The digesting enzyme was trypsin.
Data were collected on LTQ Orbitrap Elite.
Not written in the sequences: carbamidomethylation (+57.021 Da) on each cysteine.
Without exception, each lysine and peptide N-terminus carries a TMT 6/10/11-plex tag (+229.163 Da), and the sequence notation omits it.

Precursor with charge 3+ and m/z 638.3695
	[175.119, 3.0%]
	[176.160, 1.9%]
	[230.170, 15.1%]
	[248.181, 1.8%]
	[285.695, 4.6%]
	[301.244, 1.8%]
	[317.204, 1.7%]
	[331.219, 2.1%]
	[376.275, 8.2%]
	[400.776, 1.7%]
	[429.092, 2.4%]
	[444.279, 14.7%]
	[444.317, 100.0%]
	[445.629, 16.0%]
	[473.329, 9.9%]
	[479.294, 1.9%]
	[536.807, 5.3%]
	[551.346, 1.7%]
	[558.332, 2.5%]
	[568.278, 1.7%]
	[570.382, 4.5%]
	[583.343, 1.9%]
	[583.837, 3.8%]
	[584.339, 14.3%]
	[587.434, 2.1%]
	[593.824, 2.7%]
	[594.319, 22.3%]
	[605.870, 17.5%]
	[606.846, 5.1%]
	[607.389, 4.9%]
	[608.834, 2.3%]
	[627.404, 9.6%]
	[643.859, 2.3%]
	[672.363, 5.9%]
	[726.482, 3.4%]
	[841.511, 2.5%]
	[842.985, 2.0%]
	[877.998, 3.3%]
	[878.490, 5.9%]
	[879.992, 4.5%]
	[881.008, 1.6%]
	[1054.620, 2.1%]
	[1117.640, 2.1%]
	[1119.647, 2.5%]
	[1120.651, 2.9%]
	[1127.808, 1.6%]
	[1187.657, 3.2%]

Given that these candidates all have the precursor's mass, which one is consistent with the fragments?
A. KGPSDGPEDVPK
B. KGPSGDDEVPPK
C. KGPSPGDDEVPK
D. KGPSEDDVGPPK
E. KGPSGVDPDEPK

Select D (KGPSEDDVGPPK).

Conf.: very strong
Annotation:
230.17: tag ion
285.70: y3++
376.28: y1
473.33: y2
479.29: b5++
536.81: b6++
570.38: y3
587.43: b1
594.32: b7++
627.40: y4
643.86: b8++
672.36: b9++
726.48: y5
841.51: y6